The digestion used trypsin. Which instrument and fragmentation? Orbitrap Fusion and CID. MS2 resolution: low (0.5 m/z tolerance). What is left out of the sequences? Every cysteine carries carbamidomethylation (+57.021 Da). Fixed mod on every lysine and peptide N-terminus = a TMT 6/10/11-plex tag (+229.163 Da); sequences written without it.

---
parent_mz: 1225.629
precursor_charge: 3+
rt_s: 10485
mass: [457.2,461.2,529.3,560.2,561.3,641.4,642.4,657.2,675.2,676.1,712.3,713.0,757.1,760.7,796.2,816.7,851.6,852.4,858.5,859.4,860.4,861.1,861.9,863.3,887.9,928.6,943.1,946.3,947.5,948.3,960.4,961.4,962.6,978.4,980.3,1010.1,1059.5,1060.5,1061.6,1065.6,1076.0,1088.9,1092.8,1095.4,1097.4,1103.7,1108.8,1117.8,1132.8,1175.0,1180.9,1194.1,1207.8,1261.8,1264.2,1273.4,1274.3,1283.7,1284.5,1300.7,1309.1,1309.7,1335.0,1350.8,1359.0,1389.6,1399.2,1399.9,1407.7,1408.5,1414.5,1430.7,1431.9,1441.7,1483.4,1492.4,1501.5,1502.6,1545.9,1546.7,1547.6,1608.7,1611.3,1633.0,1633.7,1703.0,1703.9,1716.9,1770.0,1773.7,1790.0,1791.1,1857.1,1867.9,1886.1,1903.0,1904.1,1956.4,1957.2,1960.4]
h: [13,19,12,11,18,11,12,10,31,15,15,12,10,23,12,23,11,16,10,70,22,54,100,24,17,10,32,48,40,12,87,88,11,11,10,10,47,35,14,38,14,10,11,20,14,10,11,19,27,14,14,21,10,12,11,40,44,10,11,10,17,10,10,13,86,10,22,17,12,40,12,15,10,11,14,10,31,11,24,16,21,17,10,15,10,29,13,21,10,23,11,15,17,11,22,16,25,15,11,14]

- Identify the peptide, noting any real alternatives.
  VQALAFSPSEQMLASIGGIDDNAAVVWDVQTGR
Probability correct: 99%
Alternative assignments: nothing close

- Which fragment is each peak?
  960.4: y8
859.4: b6
861.1: y7
946.3: b7
1059.5: y9
1273.4: b23^2+ or y24^2+
1408.5: y27^2+
1065.6: b19^2+
1060.5: y9 isotope
943.1: b16-18^2+ or y18^2+
675.2: y6
1703.0: b14
1545.9: y14
860.4: b6 isotope
461.2: y4
1903.0: b16
1546.7: y14 isotope
676.1: y6 isotope
712.3: b5
1430.7: y13
1791.1: b15 isotope
1180.9: b21^2+
457.2: b2
1703.9: b14 isotope
1407.7: b26^2+
641.4: b4
560.2: y5
1790.0: b15
1264.2: b23-18^2+ or y24-18^2+
858.5: y16^2+

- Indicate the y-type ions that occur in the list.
  y4, y5, y6, y7, y8, y9, y13, y14, y16 and y27.

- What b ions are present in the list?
  b2, b4, b5, b6, b7, b14, b15, b16, b19, b21 and b26.

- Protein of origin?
  Cilia- and flagella-associated protein 52 (PAPYR_7297, A0ABQ8UDE3), residues 112 to 144.